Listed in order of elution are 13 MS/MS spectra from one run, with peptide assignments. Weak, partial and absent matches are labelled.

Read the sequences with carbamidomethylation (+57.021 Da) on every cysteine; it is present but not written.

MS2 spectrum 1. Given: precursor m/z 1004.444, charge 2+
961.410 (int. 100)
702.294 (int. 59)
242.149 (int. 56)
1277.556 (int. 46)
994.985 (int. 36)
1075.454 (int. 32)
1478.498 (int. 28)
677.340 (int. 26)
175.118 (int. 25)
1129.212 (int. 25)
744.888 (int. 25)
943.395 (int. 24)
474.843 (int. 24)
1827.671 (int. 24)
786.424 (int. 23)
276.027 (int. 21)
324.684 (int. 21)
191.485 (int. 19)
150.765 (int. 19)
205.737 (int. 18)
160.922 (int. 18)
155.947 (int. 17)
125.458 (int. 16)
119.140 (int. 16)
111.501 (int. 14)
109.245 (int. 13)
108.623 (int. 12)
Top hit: GAIVDM(ox)QTTNPSGW(ox)NNDR
Certainty: unlikely, 35%
Explained peaks:
ion	m/z
y(1) +R	175.12
y(8)	961.41
y(9) +N	1075.45
y(11) +TT	1277.56
b(3) +GAI	242.15
y(5)-H2O	702.29
y(8)-H2O	943.40

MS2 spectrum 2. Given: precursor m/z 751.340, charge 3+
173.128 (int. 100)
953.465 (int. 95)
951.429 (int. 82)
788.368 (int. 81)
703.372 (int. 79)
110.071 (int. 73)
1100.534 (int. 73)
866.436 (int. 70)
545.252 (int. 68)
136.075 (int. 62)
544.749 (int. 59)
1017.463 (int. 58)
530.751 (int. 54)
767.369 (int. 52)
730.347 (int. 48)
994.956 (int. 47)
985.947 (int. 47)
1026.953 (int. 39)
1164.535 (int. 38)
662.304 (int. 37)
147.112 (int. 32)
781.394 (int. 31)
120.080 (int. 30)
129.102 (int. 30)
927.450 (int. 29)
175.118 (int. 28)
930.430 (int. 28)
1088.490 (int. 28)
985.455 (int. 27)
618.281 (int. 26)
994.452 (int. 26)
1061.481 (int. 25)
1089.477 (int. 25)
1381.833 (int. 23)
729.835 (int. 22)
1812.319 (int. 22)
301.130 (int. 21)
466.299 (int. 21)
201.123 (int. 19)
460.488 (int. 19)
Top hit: TVW(ox)NRDYHFSYGTSSIM(ox)R
Certainty: unlikely, 35%
Explained peaks:
ion	m/z
y(1) +R	175.12
y(7)	767.37
y(8) +Y	930.43
y(9) +S	1017.46
y(10) +F	1164.54
b(2) +TV	201.12
b(6)	788.37
b(7) +Y	951.43
b(8) +H	1088.49
b(8) 2+	544.75
b(9) 2+ +F	618.28
y(7)-CH4SO	703.37
y(8)-CH4SO	866.44
y(9)-CH4SO	953.47
y(10)-CH4SO	1100.53
a(2)	173.13
YH internal	301.13
immonium H	110.07
immonium F	120.08
immonium Y	136.08
b(8) 2+ isotope	545.25

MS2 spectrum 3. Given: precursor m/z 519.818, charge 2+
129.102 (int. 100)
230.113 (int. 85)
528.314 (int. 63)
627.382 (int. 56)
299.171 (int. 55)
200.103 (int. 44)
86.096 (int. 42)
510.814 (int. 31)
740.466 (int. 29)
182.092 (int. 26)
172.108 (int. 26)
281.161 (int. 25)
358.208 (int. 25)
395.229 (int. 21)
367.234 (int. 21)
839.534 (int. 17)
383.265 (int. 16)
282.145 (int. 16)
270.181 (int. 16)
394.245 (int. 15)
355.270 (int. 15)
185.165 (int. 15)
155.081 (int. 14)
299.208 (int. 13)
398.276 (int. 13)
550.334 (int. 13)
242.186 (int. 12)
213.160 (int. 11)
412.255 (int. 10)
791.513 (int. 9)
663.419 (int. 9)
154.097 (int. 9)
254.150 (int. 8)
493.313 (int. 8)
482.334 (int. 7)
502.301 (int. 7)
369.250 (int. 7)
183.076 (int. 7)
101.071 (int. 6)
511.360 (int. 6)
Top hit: QAVIVGLKPN
Certainty: confident, 99%
Explained peaks:
ion	m/z
y(2) +PN	230.11
y(3) +K	358.21
y(5) +GL	528.31
y(6) +V	627.38
y(7) +I	740.47
y(8) +V	839.53
b(2) +QA	200.10
b(3) +V	299.17
b(4) +I	412.26
b(2)-H2O	182.09
b(2)-NH3	183.08
b(3)-H2O	281.16
b(3)-NH3	282.15
b(4)-H2O	394.25
b(4)-NH3	395.23
b(5)-H2O	493.31
b(6)-H2O	550.33
b(7)-H2O	663.42
b(8)-H2O	791.51
a(1)	101.07
a(2)	172.11
parent-H2O 2+	510.81
VI-CO internal	185.17
VI internal	213.16
LK internal	242.19
IVG internal	270.18
GLK internal	299.21
VIVG internal	369.25
AVIV internal	383.27
VGLK internal	398.28
immonium L/I	86.10

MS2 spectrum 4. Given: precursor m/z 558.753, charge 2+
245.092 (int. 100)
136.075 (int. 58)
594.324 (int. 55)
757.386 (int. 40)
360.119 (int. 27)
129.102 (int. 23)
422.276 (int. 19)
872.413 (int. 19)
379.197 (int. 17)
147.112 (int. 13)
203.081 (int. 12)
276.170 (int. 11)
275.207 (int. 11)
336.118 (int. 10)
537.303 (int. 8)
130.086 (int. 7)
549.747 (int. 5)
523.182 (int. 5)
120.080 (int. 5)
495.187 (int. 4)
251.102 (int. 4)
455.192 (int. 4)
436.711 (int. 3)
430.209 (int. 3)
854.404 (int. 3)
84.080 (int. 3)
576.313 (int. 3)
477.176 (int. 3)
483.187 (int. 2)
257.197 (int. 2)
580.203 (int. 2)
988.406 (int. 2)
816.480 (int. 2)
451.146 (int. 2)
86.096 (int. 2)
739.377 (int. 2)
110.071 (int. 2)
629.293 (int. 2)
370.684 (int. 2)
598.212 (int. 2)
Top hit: FD(-h2o)DYGDFKK
Certainty: probable, 90%
Explained peaks:
ion	m/z
y(1) +K	147.11
y(2) +K	275.21
y(3) +F	422.28
y(4) +D	537.30
y(5) +G	594.32
y(6) +Y	757.39
y(6) 2+	379.20
y(7) +D	872.41
y(7) 2+	436.71
b(2) +FD(-h2o)	245.09
b(3) +D	360.12
b(4) +Y	523.18
b(5) +G	580.20
y(1)-H2O	129.10
y(1)-NH3	130.09
y(2)-H2O	257.20
y(5)-H2O	576.31
y(6)-H2O	739.38
y(6)-NH3 2+	370.68
y(7)-H2O	854.40
a(4)	495.19
parent-H2O 2+	549.75
FK internal	276.17
DYG internal	336.12
DYGD internal	451.15
YGDF internal	483.19
immonium K-NH3	84.08
immonium F	120.08
immonium Y	136.08

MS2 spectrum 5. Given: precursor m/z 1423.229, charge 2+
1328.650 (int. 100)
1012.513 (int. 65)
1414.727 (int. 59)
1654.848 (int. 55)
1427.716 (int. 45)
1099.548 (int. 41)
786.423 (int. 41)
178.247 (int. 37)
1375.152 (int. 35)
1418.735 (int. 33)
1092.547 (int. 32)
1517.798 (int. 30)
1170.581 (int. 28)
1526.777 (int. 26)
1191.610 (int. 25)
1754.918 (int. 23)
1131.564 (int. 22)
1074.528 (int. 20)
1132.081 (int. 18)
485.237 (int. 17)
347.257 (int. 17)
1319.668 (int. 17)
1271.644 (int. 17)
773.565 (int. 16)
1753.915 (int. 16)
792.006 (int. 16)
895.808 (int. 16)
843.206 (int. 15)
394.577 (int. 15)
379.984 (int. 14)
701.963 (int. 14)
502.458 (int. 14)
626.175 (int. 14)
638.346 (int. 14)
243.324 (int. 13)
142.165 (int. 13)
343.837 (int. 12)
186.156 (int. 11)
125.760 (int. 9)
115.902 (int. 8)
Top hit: AALDNVK(fo)AGSHVQVVGTASPEGGAALNQR
Certainty: unlikely, 20%
Alternatives: AALDNVKAGS(fo)HVQVVGTASPEGGAALNQR [unlikely, 15%]
Localization is not certain.
Explained peaks for the leading candidate:
ion	m/z
y(8)	786.42
y(10) +PE	1012.51
y(11) +S	1099.55
y(12) +A	1170.58
y(13) +T	1271.64
y(14) +G	1328.65
y(15) +V	1427.72
y(16) +V	1526.78
y(17) +Q	1654.85
y(18) +V	1753.92
y(23) 2+	1131.56
b(5)	485.24
b(11)	1092.55
b(12) +V	1191.61
b(13) +Q	1319.67
b(14) +V	1418.74
b(15) +V	1517.80
b(11)-H2O	1074.53
parent-NH3 2+	1414.73
y(18) isotope	1754.92

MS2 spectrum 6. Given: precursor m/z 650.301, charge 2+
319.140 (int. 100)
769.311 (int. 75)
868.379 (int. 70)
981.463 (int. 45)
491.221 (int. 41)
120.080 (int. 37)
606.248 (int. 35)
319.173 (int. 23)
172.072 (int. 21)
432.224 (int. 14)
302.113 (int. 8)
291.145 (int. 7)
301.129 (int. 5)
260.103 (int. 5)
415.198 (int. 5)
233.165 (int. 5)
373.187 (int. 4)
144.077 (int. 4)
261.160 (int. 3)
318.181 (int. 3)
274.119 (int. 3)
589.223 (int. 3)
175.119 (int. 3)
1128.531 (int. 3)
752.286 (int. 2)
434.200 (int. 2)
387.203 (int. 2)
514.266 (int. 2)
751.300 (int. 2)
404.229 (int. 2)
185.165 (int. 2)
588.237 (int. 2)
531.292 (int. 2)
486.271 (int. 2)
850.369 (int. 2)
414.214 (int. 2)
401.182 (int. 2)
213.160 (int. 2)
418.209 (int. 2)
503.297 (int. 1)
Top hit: NGFIVYN(deam)GDGSR
Certainty: confident, 99%
Explained peaks:
ion	m/z
y(1) +R	175.12
y(3) +GS	319.17
y(4) +D	434.20
y(5) +G	491.22
y(6) +N(deam)	606.25
y(7) +Y	769.31
y(8) +V	868.38
y(9) +I	981.46
y(10) +F	1128.53
b(2) +NG	172.07
b(3) +F	319.14
b(4) +I	432.22
b(5) +V	531.29
y(6)-H2O	588.24
y(6)-NH3	589.22
y(7)-H2O	751.30
y(7)-NH3	752.29
y(8)-H2O	850.37
b(3)-H2O	301.13
b(3)-NH3	302.11
b(4)-H2O	414.21
b(4)-NH3	415.20
b(5)-NH3	514.27
a(2)	144.08
a(3)	291.15
a(4)	404.23
a(5)	503.30
IV-CO internal	185.17
IV internal	213.16
FI-CO internal	233.17
FI internal	261.16
GFI internal	318.18
immonium F	120.08

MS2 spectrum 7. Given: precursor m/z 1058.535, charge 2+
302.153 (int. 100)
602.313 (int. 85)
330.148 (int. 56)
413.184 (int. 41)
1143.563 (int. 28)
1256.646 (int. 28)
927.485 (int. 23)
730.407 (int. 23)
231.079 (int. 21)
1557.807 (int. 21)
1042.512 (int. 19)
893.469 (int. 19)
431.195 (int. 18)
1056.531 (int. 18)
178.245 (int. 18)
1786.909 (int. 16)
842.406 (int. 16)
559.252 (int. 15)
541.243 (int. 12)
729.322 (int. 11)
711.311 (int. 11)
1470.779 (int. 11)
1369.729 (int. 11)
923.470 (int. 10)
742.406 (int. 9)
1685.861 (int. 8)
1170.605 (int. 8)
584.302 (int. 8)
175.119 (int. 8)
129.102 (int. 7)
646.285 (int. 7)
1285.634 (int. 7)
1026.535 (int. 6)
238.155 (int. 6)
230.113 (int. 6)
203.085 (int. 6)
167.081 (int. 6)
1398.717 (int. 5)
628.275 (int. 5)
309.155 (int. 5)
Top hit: (ac)-MGVTQSTILSYYKPTQEK
Certainty: probable, 90%
Explained peaks:
ion	m/z
y(5)	602.31
y(6) +K	730.41
y(7) +Y	893.47
y(8) +Y	1056.53
y(9) +S	1143.56
y(10) +L	1256.65
y(11) +I	1369.73
y(12) +T	1470.78
y(13) +S	1557.81
y(14) +Q	1685.86
y(15) +T	1786.91
b(2) +(ac)-MG	231.08
b(3) +V	330.15
b(4) +T	431.20
b(5) +Q	559.25
b(6) +S	646.29
y(1)-H2O	129.10
y(5)-H2O	584.30
b(4)-H2O	413.18
b(5)-H2O	541.24
b(6)-H2O	628.28
b(7)-H2O	729.32
b(8)-H2O	842.41
b(10)-H2O	1042.51
a(2)	203.09
a(3)	302.15
TQ internal	230.11

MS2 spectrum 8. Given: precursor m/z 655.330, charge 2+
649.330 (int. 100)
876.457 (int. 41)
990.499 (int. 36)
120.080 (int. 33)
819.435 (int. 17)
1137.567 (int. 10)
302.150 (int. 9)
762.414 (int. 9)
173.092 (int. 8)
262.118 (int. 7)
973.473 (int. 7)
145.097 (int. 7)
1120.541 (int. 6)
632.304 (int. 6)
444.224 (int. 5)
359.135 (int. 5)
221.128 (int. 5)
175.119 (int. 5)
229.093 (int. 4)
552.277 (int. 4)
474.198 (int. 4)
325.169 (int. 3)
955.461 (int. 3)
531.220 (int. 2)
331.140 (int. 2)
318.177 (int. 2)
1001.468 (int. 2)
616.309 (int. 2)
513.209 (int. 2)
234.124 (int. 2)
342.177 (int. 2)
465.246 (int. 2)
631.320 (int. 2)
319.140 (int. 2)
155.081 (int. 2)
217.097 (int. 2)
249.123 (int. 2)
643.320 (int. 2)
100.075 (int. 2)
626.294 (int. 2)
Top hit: ATFNGGLPSFE(me)R
Certainty: probable, 90%
Explained peaks:
ion	m/z
y(1) +R	175.12
y(2) +E(me)	318.18
y(3) +F	465.25
y(4) +S	552.28
y(5) +P	649.33
y(6) +L	762.41
y(7) +G	819.44
y(8) +G	876.46
y(9) +N	990.50
y(10) +F	1137.57
b(2) +AT	173.09
y(5)-H2O	631.32
y(5)-NH3	632.30
y(9)-NH3	973.47
y(10)-NH3	1120.54
b(2)-H2O	155.08
b(3)-H2O	302.15
b(5)-NH3	474.20
b(6)-NH3	531.22
b(7)-H2O	643.32
a(2)	145.10
TF-CO internal	221.13
NGG internal	229.09
FN-CO internal	234.12
TF internal	249.12
FN internal	262.12
FNG internal	319.14
NGGL internal	342.18
immonium F	120.08

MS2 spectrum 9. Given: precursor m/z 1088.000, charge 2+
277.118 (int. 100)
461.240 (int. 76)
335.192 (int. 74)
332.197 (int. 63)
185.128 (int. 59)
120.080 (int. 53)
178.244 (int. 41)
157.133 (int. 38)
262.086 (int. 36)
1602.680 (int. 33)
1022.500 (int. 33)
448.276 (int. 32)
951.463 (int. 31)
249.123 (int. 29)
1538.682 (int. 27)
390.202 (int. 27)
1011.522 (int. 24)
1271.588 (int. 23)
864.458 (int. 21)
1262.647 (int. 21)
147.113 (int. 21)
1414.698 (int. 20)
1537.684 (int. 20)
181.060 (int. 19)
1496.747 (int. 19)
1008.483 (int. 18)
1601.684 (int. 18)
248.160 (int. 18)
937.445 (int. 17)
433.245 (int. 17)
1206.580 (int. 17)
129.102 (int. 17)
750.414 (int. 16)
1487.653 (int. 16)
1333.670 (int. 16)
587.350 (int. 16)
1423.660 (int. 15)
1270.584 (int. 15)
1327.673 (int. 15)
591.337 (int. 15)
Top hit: AIFEIDSETM(ox)AGSSEE(me)ISTK
Certainty: probable, 85%
Explained peaks:
ion	m/z
y(1) +K	147.11
y(2) +T	248.16
y(3) +S	335.19
y(4) +I	448.28
y(5) +E(me)	591.34
y(9)	951.46
y(10) +A	1022.50
y(12) +TM(ox)	1270.58
y(15) +DSE	1601.68
b(2) +AI	185.13
b(3) +F	332.20
b(4) +E	461.24
y(1)-H2O	129.10
y(12)-CH4SO	1206.58
y(15)-CH4SO	1537.68
a(2)	157.13
a(4)	433.25
FE-CO internal	249.12
FE internal	277.12
IFE internal	390.20
immonium F	120.08
y(12) isotope	1271.59
y(15)-CH4SO isotope	1538.68
y(15) isotope	1602.68

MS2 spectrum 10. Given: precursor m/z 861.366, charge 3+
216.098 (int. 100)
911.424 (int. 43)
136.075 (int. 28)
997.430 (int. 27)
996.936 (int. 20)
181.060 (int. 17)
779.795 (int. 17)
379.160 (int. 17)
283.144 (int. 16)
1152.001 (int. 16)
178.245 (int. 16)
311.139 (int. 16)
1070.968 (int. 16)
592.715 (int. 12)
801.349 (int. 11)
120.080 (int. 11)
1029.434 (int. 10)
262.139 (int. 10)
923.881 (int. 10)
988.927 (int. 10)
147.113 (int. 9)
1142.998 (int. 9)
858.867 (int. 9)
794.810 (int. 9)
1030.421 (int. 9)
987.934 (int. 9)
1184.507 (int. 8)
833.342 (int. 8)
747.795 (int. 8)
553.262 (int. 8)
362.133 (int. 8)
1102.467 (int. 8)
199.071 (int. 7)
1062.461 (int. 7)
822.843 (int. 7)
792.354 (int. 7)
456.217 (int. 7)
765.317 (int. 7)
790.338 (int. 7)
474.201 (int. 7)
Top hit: SQYFYIDNDM(ox)INIPFNYQDK + a calcium ion in place of two protons (+37.947 Da) (site open)
Certainty: possible, 40%
Explained peaks:
ion	m/z
y(1) +K	147.11
y(2) +D	262.14
y(4) +YQ	553.26
y(7) +PFN	911.42
y(7) 2+	456.22
y(13) 2+	833.34
y(17) 2+	1102.47
b(2) +SQ	216.10
b(3) +Y	379.16
y(13)-CH4SO 2+	801.35
b(2)-NH3	199.07
b(3)-NH3	362.13
YF-CO internal	283.14
YF internal	311.14
YFY internal	474.20
PFNYQD internal	765.32
immonium F	120.08
immonium Y	136.08

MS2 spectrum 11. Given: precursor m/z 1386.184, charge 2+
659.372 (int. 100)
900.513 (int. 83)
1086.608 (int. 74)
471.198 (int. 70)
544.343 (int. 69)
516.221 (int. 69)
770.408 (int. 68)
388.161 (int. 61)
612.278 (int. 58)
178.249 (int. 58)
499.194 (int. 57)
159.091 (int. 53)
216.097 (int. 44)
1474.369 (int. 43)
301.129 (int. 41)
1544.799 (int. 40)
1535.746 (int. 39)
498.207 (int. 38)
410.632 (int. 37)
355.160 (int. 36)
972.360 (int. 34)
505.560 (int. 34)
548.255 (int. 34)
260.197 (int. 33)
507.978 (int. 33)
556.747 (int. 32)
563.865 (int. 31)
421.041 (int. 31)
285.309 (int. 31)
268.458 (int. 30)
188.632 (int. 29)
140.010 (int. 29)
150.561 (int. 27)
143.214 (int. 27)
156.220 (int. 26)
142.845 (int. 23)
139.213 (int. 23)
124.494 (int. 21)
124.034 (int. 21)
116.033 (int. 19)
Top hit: QSNWIASSPQEGDWVSVLQDGNILK
Certainty: probable, 90%
Explained peaks:
ion	m/z
y(2) +LK	260.20
y(5) +GNI	544.34
y(6) +D	659.37
y(8) +LQ	900.51
y(10) +SV	1086.61
b(2) +QS	216.10
b(4) +NW	516.22
y(7)-NH3	770.41
b(4)-H2O	498.21
b(4)-NH3	499.19
b(5)-NH3	612.28
NW internal	301.13
PQE internal	355.16
SNW internal	388.16
immonium W	159.09

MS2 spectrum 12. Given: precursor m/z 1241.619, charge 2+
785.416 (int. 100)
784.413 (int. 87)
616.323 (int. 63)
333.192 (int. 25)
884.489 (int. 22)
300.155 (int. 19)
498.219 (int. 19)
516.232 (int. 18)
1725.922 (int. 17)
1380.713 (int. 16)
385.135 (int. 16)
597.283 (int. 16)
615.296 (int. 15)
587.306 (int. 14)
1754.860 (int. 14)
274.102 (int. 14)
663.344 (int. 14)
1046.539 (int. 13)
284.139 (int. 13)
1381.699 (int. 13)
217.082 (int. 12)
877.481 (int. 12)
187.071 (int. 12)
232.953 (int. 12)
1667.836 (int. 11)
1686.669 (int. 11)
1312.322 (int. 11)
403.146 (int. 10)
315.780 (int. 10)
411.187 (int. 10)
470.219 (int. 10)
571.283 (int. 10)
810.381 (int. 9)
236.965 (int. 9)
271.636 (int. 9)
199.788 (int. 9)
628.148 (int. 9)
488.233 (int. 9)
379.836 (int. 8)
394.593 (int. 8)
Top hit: SEGELVISGTEGYIYVPAPWWK via the M+1 peak
Certainty: probable, 90%
Explained peaks:
ion	m/z
y(2) +WK	333.19
y(4) +PW	616.32
y(6) +PA	784.41
y(8) +YV	1046.54
b(2) +SE	217.08
b(3) +G	274.10
b(4) +E	403.15
b(5) +L	516.23
b(6) +V	615.30
b(4)-H2O	385.14
b(5)-H2O	498.22
b(6)-H2O	597.28
a(5)	488.23
a(6)	587.31
EG internal	187.07
PW internal	284.14
GEL internal	300.16
PWW internal	470.22
y(6) isotope	785.42

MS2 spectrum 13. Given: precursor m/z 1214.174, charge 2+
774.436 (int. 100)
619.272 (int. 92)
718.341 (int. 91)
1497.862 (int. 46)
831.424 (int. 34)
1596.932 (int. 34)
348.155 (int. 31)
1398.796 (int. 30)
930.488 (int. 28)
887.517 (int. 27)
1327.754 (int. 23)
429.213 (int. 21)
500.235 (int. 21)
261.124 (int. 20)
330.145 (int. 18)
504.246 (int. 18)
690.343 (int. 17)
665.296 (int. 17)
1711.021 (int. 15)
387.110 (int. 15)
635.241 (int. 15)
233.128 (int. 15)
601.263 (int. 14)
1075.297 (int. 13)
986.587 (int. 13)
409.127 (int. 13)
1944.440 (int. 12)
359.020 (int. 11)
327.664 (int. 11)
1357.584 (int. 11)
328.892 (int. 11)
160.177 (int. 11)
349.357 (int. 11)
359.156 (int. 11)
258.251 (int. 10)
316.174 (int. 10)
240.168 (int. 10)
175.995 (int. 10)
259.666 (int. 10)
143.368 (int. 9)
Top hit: (+26)-YASVGDVIVVAVQNVIPSSDIKK
Certainty: probable, 90%
Explained peaks:
ion	m/z
y(7)	774.44
y(8) +I	887.52
y(9) +V	986.59
y(12) +VQN	1327.75
y(13) +A	1398.80
y(14) +V	1497.86
y(15) +V	1596.93
b(2) +(+26)-YA	261.12
b(3) +S	348.16
b(5) +VG	504.25
b(6) +D	619.27
b(7) +V	718.34
b(8) +I	831.42
b(9) +V	930.49
b(3)-H2O	330.15
b(4)-H2O	429.21
b(6)-H2O	601.26
a(2)	233.13
a(7)	690.34
SVGD internal	359.16
PSSDI internal	500.24

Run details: The sample was taken from Prevotella intermedia ATCC 25611 = DSM 20706. The sample: strain: ATCC 25611. The protease here was trypsin. Note that the instrument was Orbitrap Fusion Lumos.